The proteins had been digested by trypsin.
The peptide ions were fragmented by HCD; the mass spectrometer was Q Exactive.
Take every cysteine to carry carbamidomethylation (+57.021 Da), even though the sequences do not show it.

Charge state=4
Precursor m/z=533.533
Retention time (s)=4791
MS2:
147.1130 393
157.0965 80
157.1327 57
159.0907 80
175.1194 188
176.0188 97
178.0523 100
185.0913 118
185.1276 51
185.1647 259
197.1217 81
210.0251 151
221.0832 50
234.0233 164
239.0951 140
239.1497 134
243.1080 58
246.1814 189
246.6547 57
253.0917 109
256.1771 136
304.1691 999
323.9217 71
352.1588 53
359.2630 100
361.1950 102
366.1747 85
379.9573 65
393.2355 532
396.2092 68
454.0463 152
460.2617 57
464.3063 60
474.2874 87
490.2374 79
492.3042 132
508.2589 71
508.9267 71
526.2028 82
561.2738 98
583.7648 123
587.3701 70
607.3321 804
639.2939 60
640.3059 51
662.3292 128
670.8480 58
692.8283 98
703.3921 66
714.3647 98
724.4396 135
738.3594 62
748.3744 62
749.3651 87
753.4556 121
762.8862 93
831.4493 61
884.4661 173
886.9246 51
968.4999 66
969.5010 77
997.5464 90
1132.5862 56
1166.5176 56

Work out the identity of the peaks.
[(147.1130, "y1"), (246.1814, "y2"), (359.2630, "y3"), (474.2874, "y4"), (587.3701, "y5"), (724.4396, "y6"), (884.4661, "y7"), (997.5464, "y8"), (670.8480, "y11++"), (714.3647, "y12++"), (762.8862, "y13++"), (508.9267, "y13+++"), (256.1771, "b2"), (393.2355, "b3"), (197.1217, "b3++"), (492.3042, "b4"), (246.6547, "b4++"), (607.3321, "b5"), (304.1691, "b5++"), (396.2092, "b7++"), (886.9246, "b15++"), (662.3292, "b17+++"), (239.1497, "b2-NH3"), (464.3063, "a4"), (157.0965, "int(PS-CO)"), (185.0913, "int(PS)"), (243.1080, "int(NQ)"), (352.1588, "int(HVD)"), (366.1747, "int(HLD)"), (508.2589, "int(RHVD)"), (526.2028, "int(CHLD)")]

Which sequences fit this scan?
  VRHVDPSTNQLCHLDIVK [99%]